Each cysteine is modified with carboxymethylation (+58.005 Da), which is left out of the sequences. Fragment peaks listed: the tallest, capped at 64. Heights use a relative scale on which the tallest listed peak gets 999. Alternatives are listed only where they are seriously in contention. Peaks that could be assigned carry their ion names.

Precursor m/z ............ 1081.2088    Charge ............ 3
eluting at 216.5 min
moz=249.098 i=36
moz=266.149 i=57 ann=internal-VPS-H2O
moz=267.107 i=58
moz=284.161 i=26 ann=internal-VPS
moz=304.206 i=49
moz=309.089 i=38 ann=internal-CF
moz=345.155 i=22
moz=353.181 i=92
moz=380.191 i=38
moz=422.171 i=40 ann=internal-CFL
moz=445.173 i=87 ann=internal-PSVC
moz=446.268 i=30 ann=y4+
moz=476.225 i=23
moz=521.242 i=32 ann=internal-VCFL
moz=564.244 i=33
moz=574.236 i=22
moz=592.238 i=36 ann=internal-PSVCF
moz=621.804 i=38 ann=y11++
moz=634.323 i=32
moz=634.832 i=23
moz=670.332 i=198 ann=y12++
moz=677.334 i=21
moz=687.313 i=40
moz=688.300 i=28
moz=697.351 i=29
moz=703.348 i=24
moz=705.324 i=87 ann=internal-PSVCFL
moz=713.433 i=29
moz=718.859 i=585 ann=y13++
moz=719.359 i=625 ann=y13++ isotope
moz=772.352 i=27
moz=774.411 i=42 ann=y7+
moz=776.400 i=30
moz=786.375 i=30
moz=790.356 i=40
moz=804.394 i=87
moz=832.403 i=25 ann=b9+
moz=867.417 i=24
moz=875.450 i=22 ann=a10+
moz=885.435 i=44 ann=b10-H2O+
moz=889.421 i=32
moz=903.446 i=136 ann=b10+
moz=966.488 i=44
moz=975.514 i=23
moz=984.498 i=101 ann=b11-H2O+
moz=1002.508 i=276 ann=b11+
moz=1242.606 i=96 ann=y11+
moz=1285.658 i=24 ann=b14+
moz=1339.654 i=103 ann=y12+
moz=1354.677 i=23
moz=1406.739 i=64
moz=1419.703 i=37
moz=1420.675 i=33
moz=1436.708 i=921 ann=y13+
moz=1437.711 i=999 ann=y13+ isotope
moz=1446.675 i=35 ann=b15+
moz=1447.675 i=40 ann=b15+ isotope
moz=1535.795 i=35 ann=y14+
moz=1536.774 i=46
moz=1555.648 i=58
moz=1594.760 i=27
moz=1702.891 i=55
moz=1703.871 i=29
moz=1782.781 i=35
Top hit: VLSSTGSEAAVPSVCFLVPPPNQEAQEAVTR (probable)
PTMs: only the fixed ones | Elemental formula: C140H225N37O49S | Calculated mass: 3240.5973 Da | Bonds covered: 11 of 30 | Source protein: Plectin (PLEC, A0A5F4WBT7) | Location: 846-876 | Measured neutral mass: 3240.605 Da

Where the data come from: The study's record names Callithrix jacchus and Mus musculus. Sample details: health: normal; time: adult; extract: postsynaptic density fraction. Enzyme: trypsin. The fragmentation method was HCD, and the measurements were made on Q Exactive HF-X.